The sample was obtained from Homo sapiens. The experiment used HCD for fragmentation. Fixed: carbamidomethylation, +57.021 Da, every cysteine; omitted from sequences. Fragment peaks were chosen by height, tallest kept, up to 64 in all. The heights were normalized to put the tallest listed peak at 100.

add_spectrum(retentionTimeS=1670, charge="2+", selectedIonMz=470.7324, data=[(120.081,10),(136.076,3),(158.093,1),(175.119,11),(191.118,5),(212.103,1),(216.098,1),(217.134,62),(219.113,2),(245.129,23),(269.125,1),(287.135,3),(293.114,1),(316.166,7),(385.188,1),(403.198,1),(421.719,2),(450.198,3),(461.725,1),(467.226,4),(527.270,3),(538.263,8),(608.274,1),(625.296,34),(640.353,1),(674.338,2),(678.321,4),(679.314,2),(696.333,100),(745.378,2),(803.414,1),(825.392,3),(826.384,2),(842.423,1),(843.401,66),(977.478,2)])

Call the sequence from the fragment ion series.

Precursor neutral mass is 939.450 Da (m/z 470.7324, charge state 2+).

Take water plus a proton (19.018) as the start and read the y series from the C-terminus:
y1 175.119: +156.101 = R
y3 467.226: +292.107 = a gap (could be E + Y, in either order)
y4 538.263: +71.037 = A
y5 625.296: +87.033 = S
y6 696.333: +71.037 = A
y7 843.401: +147.068 = F
MH+ - last y ion: 97.06 = P

b ions, from the N-terminus, starting at a proton (1.007):
b2 245.129: +244.122 = a gap (could be F + P, or L/I + M, in either order)
b3 316.166: +71.037 = A
b4 403.198: +87.032 = S

Sequence with mass gaps: PFASA{292.107}R.

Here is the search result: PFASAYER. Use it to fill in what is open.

292.107 Da is YE, whose residues add up to 292.106.
Calculated mass 939.445 Da; observed 939.450 Da.

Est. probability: 99%
Fragment assignments: y1 +R (175.12), y3 +YE (467.23), y4 +A (538.26), y5 +S (625.30), y6 +A (696.33), y7 +F (843.40), b2 +PF (245.13), b3 +A (316.17), b4 +S (403.20), y1-NH3 (158.09), y2-NH3 (287.14), y3-NH3 (450.20), y5-NH3 (608.27), y6-H2O (678.32), y7-H2O (825.39), b4-H2O (385.19), a2 (217.13), precursor-H2O++ (461.73), internal FA-CO (191.12), internal FA (219.11), internal YE (293.11), immonium F (120.08), immonium Y (136.08)